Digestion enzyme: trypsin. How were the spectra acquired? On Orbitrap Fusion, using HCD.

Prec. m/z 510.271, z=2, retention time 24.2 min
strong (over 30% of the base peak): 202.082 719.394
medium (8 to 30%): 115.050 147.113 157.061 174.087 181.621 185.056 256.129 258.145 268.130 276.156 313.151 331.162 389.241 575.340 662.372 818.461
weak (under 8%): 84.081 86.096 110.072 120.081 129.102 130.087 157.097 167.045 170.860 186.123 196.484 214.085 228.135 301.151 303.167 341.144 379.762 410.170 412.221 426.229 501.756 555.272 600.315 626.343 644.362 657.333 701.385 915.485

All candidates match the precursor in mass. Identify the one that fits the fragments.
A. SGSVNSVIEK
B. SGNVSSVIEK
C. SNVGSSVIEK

Candidate C, SNVGSSVIEK. In terms of matched b and y ions, the counts are 5 for A, 5 for B and 9 for C.

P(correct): 0.99
Fragment annotation:
| m/z | ion |
|---|---|
| 84.081 | Imm-K-NH3 |
| 86.096 | Imm-L/I |
| 129.102 | y1-H2O |
| 130.087 | y1-NH3 |
| 147.113 | y1 |
| 157.097 | int(VG) |
| 174.087 | a2 |
| 185.056 | b2-NH3 |
| 202.082 | b2 |
| 258.145 | y2-H2O |
| 276.156 | y2 |
| 301.151 | b3 |
| 331.162 | int(VGSS) |
| 341.144 | b4-NH3 |
| 389.241 | y3 |
| 501.756 | prec-NH3 2+ |
| 575.340 | y5 |
| 644.362 | y6-H2O |
| 662.372 | y6 |
| 701.385 | y7-H2O |
| 719.394 | y7 |
| 818.461 | y8 |
| 915.485 | y9-NH3 |